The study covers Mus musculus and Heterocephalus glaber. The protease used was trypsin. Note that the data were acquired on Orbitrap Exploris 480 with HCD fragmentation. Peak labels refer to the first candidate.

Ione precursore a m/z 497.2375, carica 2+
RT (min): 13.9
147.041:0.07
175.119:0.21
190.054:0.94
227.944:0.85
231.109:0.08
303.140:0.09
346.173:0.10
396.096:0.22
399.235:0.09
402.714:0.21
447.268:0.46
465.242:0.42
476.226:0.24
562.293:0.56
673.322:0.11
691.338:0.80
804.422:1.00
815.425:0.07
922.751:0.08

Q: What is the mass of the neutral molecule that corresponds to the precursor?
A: In daltons, 992.460, from (m/z − 1.00728) × 2.

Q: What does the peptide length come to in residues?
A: Length: 8 residues.

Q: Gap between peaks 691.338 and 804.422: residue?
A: They sit 113.084 apart, and that matches leucine or isoleucine (L/I) (residue mass 113.084).

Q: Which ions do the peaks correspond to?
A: {"y_1+ +R": 175.119, "y_4+ +SGK": 447.268, "y_5+ +D": 562.293, "y_6+ +E": 691.338, "y_6++": 346.173, "y_7+ +I": 804.422, "y_7++": 402.714, "b_1+ +(+42.01)-M(+15.99)": 190.054, "b_2+ +I": 303.140, "y_6-H2O+": 673.322, "p-CH4SO++": 465.242}

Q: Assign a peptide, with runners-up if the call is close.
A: (+42.01)-M(+15.99)IEDSGKR
Match confidence: 99%